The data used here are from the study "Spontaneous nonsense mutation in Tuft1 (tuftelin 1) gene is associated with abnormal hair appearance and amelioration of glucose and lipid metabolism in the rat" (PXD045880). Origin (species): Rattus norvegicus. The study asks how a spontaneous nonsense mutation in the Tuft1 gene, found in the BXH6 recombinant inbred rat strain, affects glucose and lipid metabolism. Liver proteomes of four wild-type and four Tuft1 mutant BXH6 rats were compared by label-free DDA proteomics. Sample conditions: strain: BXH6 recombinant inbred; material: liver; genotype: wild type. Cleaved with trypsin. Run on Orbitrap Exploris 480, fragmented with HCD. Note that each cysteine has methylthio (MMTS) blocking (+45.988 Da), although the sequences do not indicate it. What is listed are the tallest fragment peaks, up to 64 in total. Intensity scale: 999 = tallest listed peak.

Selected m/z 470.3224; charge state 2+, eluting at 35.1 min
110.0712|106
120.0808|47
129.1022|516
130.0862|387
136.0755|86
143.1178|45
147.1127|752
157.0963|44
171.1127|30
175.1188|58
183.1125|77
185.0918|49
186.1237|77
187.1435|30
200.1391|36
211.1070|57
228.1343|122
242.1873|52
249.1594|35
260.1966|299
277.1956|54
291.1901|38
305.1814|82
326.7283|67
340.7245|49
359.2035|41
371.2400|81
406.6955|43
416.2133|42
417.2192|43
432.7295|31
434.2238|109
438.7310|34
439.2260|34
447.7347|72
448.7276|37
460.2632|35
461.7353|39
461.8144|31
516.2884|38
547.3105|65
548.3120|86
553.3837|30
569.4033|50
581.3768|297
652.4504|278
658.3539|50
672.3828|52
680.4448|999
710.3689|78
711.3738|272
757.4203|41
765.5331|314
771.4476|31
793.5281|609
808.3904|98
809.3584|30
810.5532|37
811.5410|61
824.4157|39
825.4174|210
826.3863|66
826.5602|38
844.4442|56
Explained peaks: 147.1127 [y1 +K] | 260.1966 [y2 +L] | 569.4033 [y5 +PLV] | 371.2400 [b3 +LTR] | 581.3768 [b5 +PL] | 291.1901 [b5^2] | 680.4448 [b6 +V] | 340.7245 [b6^2] | 793.5281 [b7 +L] | 129.1022 [y1-H2O] | 130.0862 [y1-NH3] | 242.1873 [y2-H2O] | 187.1435 [a2] | 553.3837 [a5] | 652.4504 [a6] | 765.5331 [a7]
Top candidate: LTRPLVLK [high, 98%]
Modifications: none; Bonds covered: 4 of 7
Probable co-eluting peptide: LNYIEGTK (2+, m/z 469.25): 228.1343 [b2] | 305.1814 [y3] | 434.2238 [y4] | 547.3105 [y5] | 710.3689 [y6] | 824.4157 [y7]